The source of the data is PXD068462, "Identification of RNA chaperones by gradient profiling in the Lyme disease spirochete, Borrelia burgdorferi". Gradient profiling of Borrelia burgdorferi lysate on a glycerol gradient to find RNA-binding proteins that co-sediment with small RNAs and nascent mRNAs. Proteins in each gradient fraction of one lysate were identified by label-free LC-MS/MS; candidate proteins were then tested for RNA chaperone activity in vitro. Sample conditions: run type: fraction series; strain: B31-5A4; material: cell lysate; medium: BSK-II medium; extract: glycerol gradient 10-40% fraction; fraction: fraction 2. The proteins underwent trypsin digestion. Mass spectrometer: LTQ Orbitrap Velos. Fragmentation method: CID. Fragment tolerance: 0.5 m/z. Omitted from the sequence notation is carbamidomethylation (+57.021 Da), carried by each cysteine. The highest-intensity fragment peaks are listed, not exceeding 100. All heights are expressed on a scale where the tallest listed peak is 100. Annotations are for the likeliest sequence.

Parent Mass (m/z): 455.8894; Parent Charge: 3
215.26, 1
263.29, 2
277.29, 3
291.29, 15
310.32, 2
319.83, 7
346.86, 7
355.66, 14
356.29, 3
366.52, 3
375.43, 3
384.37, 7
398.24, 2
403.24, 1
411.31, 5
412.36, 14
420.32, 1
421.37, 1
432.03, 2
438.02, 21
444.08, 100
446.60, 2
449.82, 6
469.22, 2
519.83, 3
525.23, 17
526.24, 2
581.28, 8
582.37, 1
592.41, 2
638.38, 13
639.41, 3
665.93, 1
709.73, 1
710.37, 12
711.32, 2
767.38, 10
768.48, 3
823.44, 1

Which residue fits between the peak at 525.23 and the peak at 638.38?
Observed difference: 113.15. Matching residue: leucine or isoleucine (L/I). Residue mass: 113.08.

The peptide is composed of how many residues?
The peptide is 11 residues long.

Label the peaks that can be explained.
291.29 b5-H2O++, 319.83 y5++, 355.66 b6-H2O++, 384.37 y6++, 411.31 y3+, 412.36 b7-H2O++, 469.22 b8-H2O++, 519.83 b9-H2O++, 525.23 y4+, 526.24 y4+ 13C, 581.28 b5-H2O+, 582.37 b5-H2O+ 13C, 638.38 y5+, 639.41 y5+ 13C, 710.37 b6-H2O+, 767.38 y6+, 768.48 y6+ 13C

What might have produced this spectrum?
EKDPEELNTYK, secure

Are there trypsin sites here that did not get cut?
1 (after K2).

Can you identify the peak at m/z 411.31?
Assignment for m/z 411.31: y3+, i.e. the last 3 residues (TYK), charge 1+.

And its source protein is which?
Putative outer membrane protein BBA03 (BB_A03, Q44849), residues 132 to 142.

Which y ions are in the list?
y3, y4, y5 and y6.